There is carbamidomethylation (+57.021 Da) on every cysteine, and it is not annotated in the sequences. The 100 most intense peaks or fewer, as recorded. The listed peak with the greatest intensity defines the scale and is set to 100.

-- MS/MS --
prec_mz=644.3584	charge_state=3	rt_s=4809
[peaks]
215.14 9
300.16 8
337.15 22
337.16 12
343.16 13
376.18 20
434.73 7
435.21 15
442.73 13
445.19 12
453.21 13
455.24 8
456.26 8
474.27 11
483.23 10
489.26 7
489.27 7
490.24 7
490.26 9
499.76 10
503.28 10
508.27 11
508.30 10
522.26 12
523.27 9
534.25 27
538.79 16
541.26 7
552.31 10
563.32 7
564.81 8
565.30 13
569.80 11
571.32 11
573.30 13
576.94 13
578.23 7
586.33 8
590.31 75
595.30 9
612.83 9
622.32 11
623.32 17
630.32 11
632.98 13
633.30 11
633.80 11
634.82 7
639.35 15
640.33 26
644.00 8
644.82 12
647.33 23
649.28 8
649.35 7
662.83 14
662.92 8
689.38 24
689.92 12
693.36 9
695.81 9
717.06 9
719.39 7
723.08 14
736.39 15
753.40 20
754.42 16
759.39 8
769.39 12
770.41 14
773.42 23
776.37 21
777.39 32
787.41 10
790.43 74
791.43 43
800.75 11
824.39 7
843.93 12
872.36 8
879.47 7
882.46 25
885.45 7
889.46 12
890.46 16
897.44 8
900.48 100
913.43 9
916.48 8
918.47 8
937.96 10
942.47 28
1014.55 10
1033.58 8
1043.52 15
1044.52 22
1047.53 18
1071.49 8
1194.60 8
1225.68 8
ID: IPSINDIFIQTVTENKV
Reliability: 0.99
Molecular formula: C87H143N21O28
Monoisotopic mass: 1930.0411 Da
Intensity explained: 33%
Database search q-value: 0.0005
Protein's organism: Flavobacterium johnsoniae
Measured neutral mass: 1930.053 Da
Order taken from the database: I1-D6, E14-V17
Ions assigned: y4 = 489.27, y5 = 590.31, y6 = 689.38, y7 = 790.43, y8 = 918.47, b6 = 640.33, b7 = 753.40, b8 = 900.48, y7-NH3 = 773.42, y9-NH3 = 1014.55, b5-NH3 = 508.27, b6-H2O = 622.32, b7-NH3 = 736.39, b8-H2O = 882.46, int(IND) = 343.16, y7 13C = 791.43
Another precursor seems to contribute: YKGLEFFGTIELASGGDK, 3+, precursor 644.66. Ions: y4 = 376.18, y6 = 534.25, y7 = 647.33, y8 = 776.37, b7 = 885.45, y9 = 889.46, b8 = 942.47, b9 = 1043.52, y11 = 1047.53, y12 = 1194.60

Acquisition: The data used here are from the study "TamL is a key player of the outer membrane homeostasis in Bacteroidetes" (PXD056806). Biological source: Flavobacterium johnsoniae. Experimental condition: medium: CYE medium. Digestion of the proteins employed trypsin. The mass spectrometer used for acquisition was timsTOF Pro.